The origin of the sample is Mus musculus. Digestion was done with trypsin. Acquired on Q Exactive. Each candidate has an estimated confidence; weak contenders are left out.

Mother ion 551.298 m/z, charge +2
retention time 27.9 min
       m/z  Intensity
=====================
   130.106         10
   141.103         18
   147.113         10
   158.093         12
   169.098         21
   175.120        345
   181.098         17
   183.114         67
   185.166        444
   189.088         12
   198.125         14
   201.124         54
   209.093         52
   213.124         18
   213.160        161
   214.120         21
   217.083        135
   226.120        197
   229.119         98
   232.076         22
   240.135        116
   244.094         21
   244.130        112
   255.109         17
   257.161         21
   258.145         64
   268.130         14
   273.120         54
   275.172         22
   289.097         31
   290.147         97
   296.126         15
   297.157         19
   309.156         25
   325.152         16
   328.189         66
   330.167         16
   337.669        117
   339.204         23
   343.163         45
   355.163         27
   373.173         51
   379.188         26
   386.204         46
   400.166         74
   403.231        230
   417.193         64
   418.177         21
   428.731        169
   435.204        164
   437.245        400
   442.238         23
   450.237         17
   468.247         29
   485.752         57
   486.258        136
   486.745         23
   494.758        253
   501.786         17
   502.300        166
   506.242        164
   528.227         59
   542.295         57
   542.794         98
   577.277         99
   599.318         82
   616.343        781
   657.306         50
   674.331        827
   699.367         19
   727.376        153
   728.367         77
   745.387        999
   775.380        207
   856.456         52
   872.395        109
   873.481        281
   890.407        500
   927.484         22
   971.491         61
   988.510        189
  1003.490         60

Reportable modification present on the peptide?
No reportable modification.

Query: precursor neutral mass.
1100.581 Da, calculated as (m/z − 1.00728) × 2.

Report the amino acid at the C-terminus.
Arginine, symbol R.

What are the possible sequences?
LDKENVLDR
Confidence: confident

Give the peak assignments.
y1+ at 175.12, y2+ at 290.15, y3+ at 403.23, y4+ at 502.30, y5+ at 616.34, y6+ at 745.39, y7+ at 873.48, y7++ at 437.25, y8+ at 988.51, y8++ at 494.76, b2+ at 229.12, b4+ at 486.26, b6+ at 699.37, b8+ at 927.48, y1-NH3+ at 158.09, y2-NH3+ at 273.12, y3-NH3+ at 386.20, y5-NH3+ at 599.32, y6-H2O+ at 727.38, y6-NH3+ at 728.37, y7-NH3+ at 856.46, y7-NH3++ at 428.73, y8-NH3+ at 971.49, y8-H2O++ at 485.75, b3-H2O+ at 339.20, b4-H2O+ at 468.25, a2+ at 201.12, parent-H2O++ at 542.30, internal-NV at 214.12, internal-KE-H2O at 240.14, internal-EN at 244.09, internal-DK at 244.13, internal-KE at 258.15, internal-ENV-H2O at 325.15, internal-ENV at 343.16, internal-DKE-H2O at 355.16, internal-DKE at 373.17
Probable second peptide in the scan: VLDTPAAC(cam)QK [z=2] - y1+ at 147.11, b2+ at 213.16, y2+ at 275.17, b3+ at 328.19, y3+ at 435.20, y4+ at 506.24, y5+ at 577.28, y6+ at 674.33, y7+ at 775.38, y8+ at 890.41, y9+ at 1003.49